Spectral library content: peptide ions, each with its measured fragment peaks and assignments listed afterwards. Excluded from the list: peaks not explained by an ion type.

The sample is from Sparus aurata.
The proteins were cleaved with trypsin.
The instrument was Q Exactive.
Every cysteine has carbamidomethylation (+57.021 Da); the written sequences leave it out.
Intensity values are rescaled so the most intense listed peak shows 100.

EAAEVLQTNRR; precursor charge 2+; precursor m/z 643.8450
101.07 ... 21 immonium Q
102.05 ... 59 a1
112.09 ... 22 immonium R-NH3
173.09 ... 48 a2
175.12 ... 61 y1
183.08 ... 21 b2-H2O
201.09 ... 81 b2
254.11 ... 19 b3-H2O
272.12 ... 32 b3
300.15 ... 25 internal-AEV
383.16 ... 16 b4-H2O
401.17 ... 40 b4
443.76 ... 52 y7++
482.22 ... 13 b5-H2O
529.28 ... 20 y4-NH3
579.32 ... 31 y10++
634.84 ... 100 precursor-H2O++
657.34 ... 47 y5-NH3
770.42 ... 70 y6-NH3
787.45 ... 14 y6
869.49 ... 20 y7-NH3
Confidence in the match: confident, 99%